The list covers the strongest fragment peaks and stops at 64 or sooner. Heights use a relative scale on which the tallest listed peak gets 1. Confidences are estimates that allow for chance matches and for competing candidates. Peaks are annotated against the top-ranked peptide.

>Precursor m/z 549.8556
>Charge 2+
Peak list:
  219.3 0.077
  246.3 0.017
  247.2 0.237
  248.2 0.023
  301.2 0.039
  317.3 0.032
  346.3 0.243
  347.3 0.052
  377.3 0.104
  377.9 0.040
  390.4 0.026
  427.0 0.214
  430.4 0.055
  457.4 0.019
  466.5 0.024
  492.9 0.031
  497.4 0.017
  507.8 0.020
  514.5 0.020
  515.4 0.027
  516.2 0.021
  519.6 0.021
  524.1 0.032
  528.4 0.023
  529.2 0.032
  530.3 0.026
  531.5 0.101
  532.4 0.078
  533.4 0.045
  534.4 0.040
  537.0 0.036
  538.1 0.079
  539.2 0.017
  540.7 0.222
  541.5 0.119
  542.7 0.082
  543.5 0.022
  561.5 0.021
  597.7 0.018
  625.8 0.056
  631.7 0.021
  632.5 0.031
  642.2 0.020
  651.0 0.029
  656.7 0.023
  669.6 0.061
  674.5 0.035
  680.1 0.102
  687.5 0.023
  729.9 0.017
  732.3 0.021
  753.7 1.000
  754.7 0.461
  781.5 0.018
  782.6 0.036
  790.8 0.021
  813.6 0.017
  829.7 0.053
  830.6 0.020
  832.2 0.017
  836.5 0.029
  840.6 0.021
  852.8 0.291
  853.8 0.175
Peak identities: 246.3 y2, 317.3 y3, 430.4 y4, 656.7 y6, 753.7 y7, 377.3 y7^2+, 852.8 y8, 427.0 y8^2+, 247.2 b2, 346.3 b3, 669.6 b6, 782.6 b7, 219.3 a2, 754.7 y7 iso1
Proposed peptide: FVVPLLLAAR (confidence 0.99)
Calculated monoisotopic mass: 1097.6961 Da
Error: +0.5 ppm
Bonds covered: 6 of 9
Observed mass: 1097.697 Da
Residues whose order the peaks leave open: F1-V2, A9-R10

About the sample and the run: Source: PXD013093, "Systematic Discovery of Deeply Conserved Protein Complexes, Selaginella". Source species: Selaginella moellendorffii. Sample conditions: run type: fraction series; material: green tissue; extract: native protein extract, size exclusion chromatography; fraction: SEC fraction 04. Peptides were produced with trypsin as the protease. Instrument of acquisition: Orbitrap Fusion Lumos. Fragment masses are of low resolution, good to about 0.5 m/z.